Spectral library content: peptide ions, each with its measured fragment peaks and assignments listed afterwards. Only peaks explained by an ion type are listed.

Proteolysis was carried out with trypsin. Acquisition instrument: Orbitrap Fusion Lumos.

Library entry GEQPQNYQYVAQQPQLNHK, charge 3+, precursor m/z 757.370
{736.411, 100} y6
{1063.564, 45} y9
{847.441, 25} y7-NH3
{226.119, 25} QP internal
{719.384, 24} y6-NH3
{187.071, 24} b2
{631.285, 19} PQNYQ internal
{340.162, 16} PQN internal
{794.348, 16} PQNYQY internal
{975.501, 15} y8-NH3
{159.076, 13} a2
{1162.636, 13} y10
{511.300, 13} y4
{590.302, 12} PQLNH internal
{406.174, 12} QNY internal
{398.215, 12} y3
{503.225, 11} PQNY internal
{1325.703, 10} y11
{1046.534, 9} y9-NH3
{1436.738, 9} y12-NH3
{292.129, 9} YQ internal
{284.172, 9} y2
{453.244, 8} PQLN internal
{992.528, 8} y8
{315.131, 8} b3
{200.103, 6} AQ internal
{266.161, 5} y2-H2O
{381.190, 5} y3-NH3
{622.337, 4} y5-NH3
Certainty: high

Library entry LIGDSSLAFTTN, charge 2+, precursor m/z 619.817
{133.061, 100} y1
{199.180, 100} a2
{234.109, 85} y2
{120.081, 36} imm F
{227.176, 29} b2
{217.082, 27} y2-NH3
{203.103, 27} TT internal
{216.098, 24} y2-H2O
{175.109, 17} TT-CO internal
{335.156, 15} y3
{359.192, 14} SSLA internal
{555.274, 12} b6-H2O
{185.092, 11} TT-H2O internal
{757.410, 11} b8
{201.123, 11} SL internal
{573.283, 10} b6
{317.146, 9} y3-H2O
{219.113, 9} AF internal
{739.394, 9} b8-H2O
{686.366, 8} b7
{286.140, 8} IGD internal
{464.215, 8} y4-H2O
{270.144, 8} SSL-H2O internal
{399.223, 7} b4
{288.154, 7} SSL internal
{191.118, 7} AF-CO internal
{482.224, 7} y4
Certainty: high

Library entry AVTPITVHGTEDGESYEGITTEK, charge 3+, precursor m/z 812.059
{171.113, 100} b2
{648.354, 69} y6
{478.251, 65} y4
{377.203, 44} y3
{294.181, 43} TPI-H2O internal
{777.397, 38} y7
{312.190, 32} TPI internal
{940.450, 32} y8
{183.149, 31} PI-CO internal
{1615.677, 31} y15
{1213.545, 29} y11
{759.386, 27} y7-H2O
{1027.492, 27} y9
{548.320, 26} PITVH internal
{1752.746, 25} y16
{876.877, 25} y16^2
{258.145, 20} y2-H2O
{211.144, 18} PI internal
{272.162, 17} b3
{199.108, 15} TP internal
{185.092, 15} TT-H2O internal
{201.123, 12} VT internal
{203.101, 12} TT internal
{195.086, 11} HG internal
Certainty: high

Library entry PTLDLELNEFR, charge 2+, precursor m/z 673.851
{1148.595, 100} y9
{1035.510, 87} y8
{1249.639, 74} y10
{920.484, 71} y7
{807.399, 47} y6
{678.358, 38} y5
{171.113, 29} a2
{199.108, 26} b2
{427.220, 24} b4
{181.097, 22} b2-H2O
{322.188, 19} y2
{565.274, 13} y4
{187.144, 11} TL-CO internal
{175.119, 9} y1
{294.182, 8} b3-H2O
{330.167, 7} TLD internal
{1018.491, 6} y8-NH3
{215.139, 6} TL internal
{548.247, 5} y4-NH3
{1231.636, 5} y10-H2O
{229.119, 5} LD internal
{789.389, 4} y6-H2O
{1131.571, 4} y9-NH3
{451.230, 4} y3
{512.309, 4} a5
{1232.623, 4} y10-NH3
{305.161, 3} y2-NH3
{358.161, 3} DLE internal
{201.123, 3} LD-CO internal
{243.134, 3} LE internal
{661.331, 3} y5-NH3
{409.209, 3} b4-H2O
{540.301, 3} b5
{312.192, 3} b3
{471.246, 3} LDLE internal
{669.344, 3} b6
{1130.586, 3} y9-H2O
{1017.502, 3} y8-H2O
{790.378, 3} y6-NH3
{197.128, 2} TL-H2O internal
{357.177, 2} ELN internal
{244.093, 2} NE internal
{903.457, 2} y7-NH3
{342.203, 2} LDL internal
Certainty: high

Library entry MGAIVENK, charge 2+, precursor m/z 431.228
{104.053, 100} imm M
{261.156, 74} y2
{129.102, 73} y1-H2O
{730.408, 68} y7
{189.069, 66} b2
{489.269, 65} y4
{242.150, 57} GAI internal
{147.113, 55} y1
{260.107, 46} b3
{372.189, 44} y3-H2O
{390.199, 37} y3
{130.086, 26} y1-NH3
{602.349, 20} y5
{244.129, 19} y2-NH3
{673.388, 18} y6
{157.134, 16} AI-CO internal
{161.074, 15} a2
{229.119, 15} VE internal
{341.219, 13} GAIV internal
{101.071, 12} GA-CO internal
{185.129, 11} AI internal
{201.124, 10} VE-CO internal
{232.112, 9} a3
{129.066, 9} GA internal
{472.243, 6} y4-NH3
Certainty: high